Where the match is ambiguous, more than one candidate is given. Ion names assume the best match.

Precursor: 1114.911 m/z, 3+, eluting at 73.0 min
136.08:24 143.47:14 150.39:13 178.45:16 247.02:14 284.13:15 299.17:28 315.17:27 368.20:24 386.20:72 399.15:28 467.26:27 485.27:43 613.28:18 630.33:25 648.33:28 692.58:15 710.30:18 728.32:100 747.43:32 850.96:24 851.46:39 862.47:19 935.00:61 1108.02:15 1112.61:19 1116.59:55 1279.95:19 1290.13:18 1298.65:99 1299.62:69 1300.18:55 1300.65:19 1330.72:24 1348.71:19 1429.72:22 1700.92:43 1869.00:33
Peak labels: y7 747.43, y8 +D 862.47, y10 +HL 1112.61, y12 +FA 1330.72, y16 1700.92, y16^2 850.96, y18 +PA 1869.00, y18^2 935.00, y27^2 1429.72, b3 +SVQ 315.17, b4 +A 386.20, b5 +V 485.27, b6 +Y 648.33, b25^2 1298.65, b4-H2O 368.20, b5-H2O 467.26, b6-H2O 630.33, b25-NH3^2 1290.13, int PAD 284.13, int VQA 299.17, int PADD 399.15, int PADDLT 613.28, imm. Y 136.08, y16^2 M+1 851.46
Assignment: SVQAVYVPADDLTDPAPATTFAHLDATTVLSR
Posterior probability: 90%
Other possibilities: none
Formula: C148H232N38O50 | Theoretical neutral mass: 3341.6780 Da | Backbone bonds with an ion: 10 of 31 | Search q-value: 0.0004 | Protein match: ATP synthase subunit beta, mitochondrial (ATP2, P00830) | Protein positions: 339-370 | Specificity: one end was not made by the enzyme | Order not fixed by the main ion series: S1-Q3, V7-D14, P15-A16, P17-T20, F21-A22, H23-L24, A26-R32

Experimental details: The sample was sourced from Saccharomyces cerevisiae. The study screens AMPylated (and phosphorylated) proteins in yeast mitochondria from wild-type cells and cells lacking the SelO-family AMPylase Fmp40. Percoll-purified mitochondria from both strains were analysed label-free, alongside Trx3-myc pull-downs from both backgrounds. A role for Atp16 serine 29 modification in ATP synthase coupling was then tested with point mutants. Recorded for this sample: material: mitochondria; genotype: fmp40 deletion; method: Orbitrap Exploris 480, DDA positive mode. Digested with trypsin. The fragments were produced by HCD.